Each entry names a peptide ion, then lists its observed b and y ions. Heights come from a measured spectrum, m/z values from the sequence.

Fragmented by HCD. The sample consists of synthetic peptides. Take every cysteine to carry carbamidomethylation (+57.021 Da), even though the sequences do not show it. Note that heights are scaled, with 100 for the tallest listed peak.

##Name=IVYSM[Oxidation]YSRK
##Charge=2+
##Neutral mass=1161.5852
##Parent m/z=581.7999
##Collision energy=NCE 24
# mz Abund ion
147.113 5 y1
213.160 45 b2
303.214 5 y2
376.223 7 b3
390.246 4 y3
394.192 5 y6²⁺
463.255 2 b4
475.724 100 y7²⁺
508.747 2 b8²⁺
525.258 33 y8²⁺
553.309 9 y4
610.291 2 b5
700.345 8 y5
787.377 32 y6
860.386 1 b7
950.440 92 y7
1016.487 5 b8
1049.508 5 y8

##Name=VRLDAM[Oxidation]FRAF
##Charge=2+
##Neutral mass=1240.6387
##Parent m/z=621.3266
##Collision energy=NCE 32
# mz Abund ion
166.086 26 y1
237.123 17 y2
256.177 22 b2
351.684 6 b6²⁺
369.261 6 b3
393.224 7 y3
484.288 100 b4
503.269 24 b8²⁺
538.787 7 b9²⁺
540.293 26 y4
555.325 16 b5
571.792 6 y9²⁺
702.360 24 b6
758.365 36 y6
849.429 10 b7
873.392 19 y7
986.476 30 y8

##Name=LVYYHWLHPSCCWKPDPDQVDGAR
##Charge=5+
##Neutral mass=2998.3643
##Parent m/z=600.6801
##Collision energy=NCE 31
# mz Abund ion
175.119 11 y1
209.606 3 y4²⁺
213.160 15 b2
246.156 2 y2
259.140 4 y5²⁺
303.178 45 y3
376.223 6 b3
418.204 100 y4
429.209 3 y8²⁺
517.273 37 y5
539.286 2 b4
556.787 3 b8²⁺
645.331 7 y6
676.345 5 b5
714.994 20 b16³⁺
747.345 3 b17³⁺
785.687 15 b18³⁺
828.374 3 b19³⁺
857.411 3 y8
862.425 4 b6
901.900 3 b13²⁺
975.509 4 b7
1112.568 4 b8

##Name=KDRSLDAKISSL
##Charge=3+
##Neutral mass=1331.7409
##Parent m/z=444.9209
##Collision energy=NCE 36
# mz Abund ion
132.102 71 y1
200.619 1 b3²⁺
219.134 54 y2
244.129 5 b2
244.135 5 b4²⁺
300.677 3 b5²⁺
306.166 7 y3
358.190 7 b6²⁺
393.709 22 b7²⁺
419.250 1 y4
457.756 29 b8²⁺
514.298 15 b9²⁺
545.317 2 y10²⁺
547.345 5 y5
557.814 7 b10²⁺
600.346 8 b5
601.330 4 b11²⁺
602.830 13 y11²⁺
618.382 7 y6
715.373 45 b6
733.409 3 y7
786.410 100 b7
914.505 14 b8

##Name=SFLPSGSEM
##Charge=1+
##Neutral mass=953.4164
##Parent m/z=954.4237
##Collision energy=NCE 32
# mz Abund ion
150.058 1 y1
235.108 17 b2
279.101 3 y2
348.192 5 b3
366.133 1 y3
423.154 3 y4
445.245 1 b4
510.186 6 y5
532.277 1 b5
607.239 100 y6
676.330 2 b7
720.323 12 y7
805.373 1 b8

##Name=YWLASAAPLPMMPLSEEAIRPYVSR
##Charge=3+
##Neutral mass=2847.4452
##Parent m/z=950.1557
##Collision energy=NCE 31
# mz Abund ion
175.119 3 y1
262.151 1 y2
350.150 33 b2
463.234 11 b3
534.271 5 b4
621.336 4 y5
692.340 4 b6
758.910 4 y13²⁺
763.377 5 b7
777.437 1 y6
824.430 2 y14²⁺
938.476 21 y16²⁺
961.558 1 y8
995.018 3 y17²⁺
1043.545 100 y18²⁺
1079.063 31 y19²⁺
1090.600 1 y9
1114.566 14 b20²⁺
1114.582 14 y20²⁺
1158.098 19 y21²⁺
1193.616 17 y22²⁺
1250.159 9 y23²⁺
1516.812 1 y13

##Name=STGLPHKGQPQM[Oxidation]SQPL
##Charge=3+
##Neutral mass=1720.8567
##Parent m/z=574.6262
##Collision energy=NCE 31
# mz Abund ion
132.102 1 y1
189.087 7 b2
229.155 100 y2
246.108 9 b3
297.156 1 b6²⁺
359.193 5 b4
453.743 1 b9²⁺
456.245 2 b5
565.287 1 y10²⁺
566.299 3 b11²⁺
593.304 2 b6
639.817 7 b12²⁺
682.343 1 y12²⁺
683.333 9 b13²⁺
721.399 1 b7
747.362 20 b14²⁺
767.396 1 y14²⁺
778.421 1 b8
906.479 9 b9
1003.532 1 b10
1131.591 2 b11

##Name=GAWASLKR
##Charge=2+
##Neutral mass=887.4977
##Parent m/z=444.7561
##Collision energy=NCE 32
# mz Abund ion
129.066 9 b2
175.119 51 y1
252.169 2 y4²⁺
287.687 6 y5²⁺
303.214 6 y2
315.145 19 b3
380.727 34 y6²⁺
386.182 4 b4
416.245 7 y7²⁺
416.298 8 y3
473.214 1 b5
503.330 67 y4
574.367 100 y5
760.446 25 y6
831.484 1 y7

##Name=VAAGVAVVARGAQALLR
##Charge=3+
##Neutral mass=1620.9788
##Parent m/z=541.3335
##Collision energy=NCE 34
# mz Abund ion
171.113 23 b2
175.119 7 y1
242.150 3 b3
288.203 1 y2
299.171 8 b4
398.240 2 b5
401.287 1 y3
442.775 1 y8²⁺
469.277 1 b6
472.324 1 y4
478.293 2 y9²⁺
527.828 8 y10²⁺
568.345 1 b7
577.362 14 y11²⁺
600.383 1 y5
612.880 50 y12²⁺
662.415 11 y13²⁺
690.925 42 y14²⁺
724.441 1 b16²⁺
726.444 100 y15²⁺
728.441 3 y7
761.962 45 y16²⁺

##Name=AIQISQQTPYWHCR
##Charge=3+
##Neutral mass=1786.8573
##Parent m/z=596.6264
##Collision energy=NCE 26
# mz Abund ion
175.119 10 y1
185.128 33 b2
313.187 35 b3
335.150 10 y2
426.271 5 b4
459.706 20 y6²⁺
472.209 14 y3
510.229 12 y7²⁺
638.288 12 y9²⁺
658.288 9 y4
681.804 100 y10²⁺
738.346 82 y11²⁺
802.375 87 y12²⁺
821.351 4 y5
918.404 70 y6
1019.452 17 y7
1147.510 9 y8

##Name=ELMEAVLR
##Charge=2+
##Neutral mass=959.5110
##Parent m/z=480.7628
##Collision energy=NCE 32
# mz Abund ion
175.119 20 y1
243.134 22 b2
288.203 21 y2
294.179 1 y5²⁺
359.699 5 y6²⁺
374.174 2 b3
387.271 25 y3
458.309 83 y4
587.351 100 y5
718.392 97 y6
831.476 4 y7

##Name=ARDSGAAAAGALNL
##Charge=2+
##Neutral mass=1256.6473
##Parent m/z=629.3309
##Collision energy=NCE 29
# mz Abund ion
132.102 4 y1
246.145 48 y2
315.154 1 b7²⁺
350.672 11 b8²⁺
359.229 9 y3
386.191 19 b9²⁺
414.702 79 b10²⁺
430.204 1 b4
430.266 1 y4
450.220 42 b11²⁺
487.226 1 b5
487.287 3 y5
506.762 8 b12²⁺
563.784 5 b13²⁺
629.300 19 b7
629.362 15 y7
700.337 37 b8
771.374 36 b9
828.396 37 b10
899.433 100 b11
1012.517 60 b12
1126.560 6 b13

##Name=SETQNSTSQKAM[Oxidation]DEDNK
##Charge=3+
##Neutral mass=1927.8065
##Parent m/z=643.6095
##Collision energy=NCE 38
# mz Abund ion
147.113 22 y1
217.082 100 b2
261.156 83 y2
318.130 11 b3
376.183 19 y3
384.147 1 y6²⁺
483.713 7 y8²⁺
505.225 22 y4
547.743 4 y9²⁺
560.231 2 b5
591.259 12 y10²⁺
620.252 20 y5
641.783 9 y11²⁺
647.263 1 b6
685.299 12 y12²⁺
742.320 9 y13²⁺
748.311 3 b7
767.288 14 y6
806.349 3 y14²⁺
835.343 1 b8
838.325 27 y7
856.873 3 y15²⁺
966.420 12 y8
1094.478 3 y9
1181.510 6 y10
1282.558 2 y11
1369.590 2 y12
1483.633 2 y13